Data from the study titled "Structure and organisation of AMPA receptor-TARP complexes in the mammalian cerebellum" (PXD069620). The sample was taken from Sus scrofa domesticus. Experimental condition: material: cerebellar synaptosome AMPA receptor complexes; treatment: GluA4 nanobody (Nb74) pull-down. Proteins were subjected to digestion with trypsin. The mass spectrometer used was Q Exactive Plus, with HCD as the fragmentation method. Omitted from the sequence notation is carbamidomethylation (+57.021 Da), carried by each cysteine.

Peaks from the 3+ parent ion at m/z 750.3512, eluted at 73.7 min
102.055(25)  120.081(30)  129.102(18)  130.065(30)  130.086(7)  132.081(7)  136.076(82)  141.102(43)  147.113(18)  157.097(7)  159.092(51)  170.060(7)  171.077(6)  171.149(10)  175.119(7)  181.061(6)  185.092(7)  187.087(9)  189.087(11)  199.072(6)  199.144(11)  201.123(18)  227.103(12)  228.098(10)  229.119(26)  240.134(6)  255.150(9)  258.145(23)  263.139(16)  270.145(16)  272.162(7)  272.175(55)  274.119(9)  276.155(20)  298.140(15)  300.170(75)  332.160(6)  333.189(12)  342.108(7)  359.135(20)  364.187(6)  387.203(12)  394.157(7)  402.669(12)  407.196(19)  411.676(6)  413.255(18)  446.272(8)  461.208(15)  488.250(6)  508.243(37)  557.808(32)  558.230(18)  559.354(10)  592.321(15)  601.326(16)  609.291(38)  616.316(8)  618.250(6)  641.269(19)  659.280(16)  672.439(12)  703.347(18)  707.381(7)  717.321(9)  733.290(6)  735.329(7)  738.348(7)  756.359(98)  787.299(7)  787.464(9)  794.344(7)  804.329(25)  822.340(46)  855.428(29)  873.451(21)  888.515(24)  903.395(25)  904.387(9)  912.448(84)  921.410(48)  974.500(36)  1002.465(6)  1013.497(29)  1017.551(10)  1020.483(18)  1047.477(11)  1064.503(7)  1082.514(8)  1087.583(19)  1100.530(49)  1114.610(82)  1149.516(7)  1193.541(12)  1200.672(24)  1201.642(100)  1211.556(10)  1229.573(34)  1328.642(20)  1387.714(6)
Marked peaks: y6 at 756.359 | y8 at 912.448 | Imm-Y at 136.076 | Imm-W at 159.092 | y10 at 1100.530 | b9 at 921.410 | b8 at 822.340 | y5 at 609.291 | y4 at 508.243 | y11 at 1229.573 | Imm-F at 120.081 | y7 at 855.428 | y9 at 1013.497 | int(VE) at 229.119 | b8-H2O at 804.329 | Imm-E at 102.055 | b9-H2O at 903.395 | y2-H2O at 258.145 | y2 at 276.155 | y12 at 1328.642 | b3 at 359.135 | b7-H2O at 641.269 | y3 at 407.196 | y1-H2O at 129.102 | b6 at 558.230 | y1 at 147.113 | b10 at 1020.483 | int(VE-CO) at 201.123 | int(YV) at 263.139 | b7 at 659.280 | int(ST) at 189.087 | int(VV) at 199.144 | int(VV-CO) at 171.149 | y11-H2O at 1211.556 | y10-H2O at 1082.514 | a8 at 794.344 | b11 at 1149.516 | y1-NH3 at 130.086 | int(GV) at 157.097 | y6-H2O at 738.348 | b10-H2O at 1002.465 | int(TYV) at 364.187 | int(ST-H2O) at 171.077
Leading candidate: WGDAGATYVVESTGVFTTMEK - firm, 99%
Precursor error: -1.8 ppm | Explained intensity: 53% | Bonds covered: 16 of 20 | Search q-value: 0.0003 | Residues the ladder does not order: W1-D3, A4-A6
Probably mixed in: WLLLTGISAQQNR/2 at m/z 750.42, with y1 at 175.119 | b2 at 300.170 | b3 at 413.255 | y5 at 616.316 | y6 at 703.347 | y8 at 873.451 | y9 at 974.500 | y10 at 1087.583 | y11 at 1200.672